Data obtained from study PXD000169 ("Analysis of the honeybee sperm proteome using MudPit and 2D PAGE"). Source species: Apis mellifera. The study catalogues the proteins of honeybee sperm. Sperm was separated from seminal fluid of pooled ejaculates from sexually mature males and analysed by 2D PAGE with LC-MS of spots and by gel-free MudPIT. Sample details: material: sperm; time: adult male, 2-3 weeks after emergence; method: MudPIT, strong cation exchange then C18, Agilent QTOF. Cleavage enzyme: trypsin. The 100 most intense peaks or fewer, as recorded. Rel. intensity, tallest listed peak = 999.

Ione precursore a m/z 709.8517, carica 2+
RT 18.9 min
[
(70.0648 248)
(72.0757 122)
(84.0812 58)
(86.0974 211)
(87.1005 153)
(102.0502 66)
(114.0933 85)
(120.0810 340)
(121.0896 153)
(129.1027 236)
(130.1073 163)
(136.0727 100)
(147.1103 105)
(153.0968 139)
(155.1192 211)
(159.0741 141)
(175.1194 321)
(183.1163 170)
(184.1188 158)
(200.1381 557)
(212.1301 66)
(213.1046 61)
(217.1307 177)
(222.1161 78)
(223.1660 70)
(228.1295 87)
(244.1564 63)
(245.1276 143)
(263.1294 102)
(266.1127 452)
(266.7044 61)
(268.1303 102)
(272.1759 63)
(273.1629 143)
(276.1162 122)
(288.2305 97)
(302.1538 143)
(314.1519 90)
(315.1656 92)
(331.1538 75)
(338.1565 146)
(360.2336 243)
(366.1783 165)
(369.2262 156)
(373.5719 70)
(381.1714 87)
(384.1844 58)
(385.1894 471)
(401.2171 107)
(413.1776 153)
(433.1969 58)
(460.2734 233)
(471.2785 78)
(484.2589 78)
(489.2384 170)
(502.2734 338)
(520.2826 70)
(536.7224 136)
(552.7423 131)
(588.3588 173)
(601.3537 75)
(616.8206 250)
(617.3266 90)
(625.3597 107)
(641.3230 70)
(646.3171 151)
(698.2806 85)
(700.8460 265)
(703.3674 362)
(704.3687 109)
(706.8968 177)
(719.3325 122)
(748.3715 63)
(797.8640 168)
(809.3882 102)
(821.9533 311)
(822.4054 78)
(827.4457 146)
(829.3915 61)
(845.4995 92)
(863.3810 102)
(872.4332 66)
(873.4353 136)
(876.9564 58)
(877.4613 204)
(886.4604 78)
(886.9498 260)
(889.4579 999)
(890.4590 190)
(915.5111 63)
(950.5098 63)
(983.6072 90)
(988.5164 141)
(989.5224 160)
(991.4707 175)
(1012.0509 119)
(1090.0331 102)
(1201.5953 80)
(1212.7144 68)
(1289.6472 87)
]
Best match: EGPFVWDVEGKR
Assignment confidence: high
Theoretical neutral mass: 1417.6990 Da
Precursor error: -7.2 ppm
Explained intensity: 34%
Bonds covered: 8 of 11
Stretches of unproven order: P3-F4, V8-E9, G10-K11
Fragment annotation: 889.4579 [y7], 266.1127 [b3-H2O], 703.3674 [y6], 120.0810 [Imm-F], 175.1194 [y1], 700.8460 [parent-H2O(2+)], 616.8206 [y10(2+)], 70.0648 [Imm-P], 360.2336 [y3], 890.4590 [y7 isotope], 588.3588 [y5], 989.5224 [y8 isotope], 413.1776 [b4-H2O], 302.1538 [internal GPF], 159.0741 [a2], 988.5164 [y8], 704.3687 [y6 isotope], 401.2171 [internal GPFV], 315.1656 [internal EGK], 617.3266 [y10(2+) isotope], 1289.6472 [y11], 471.2785 [y4-H2O], 872.4332 [y7-NH3], 84.0812 [Imm-K-NH3]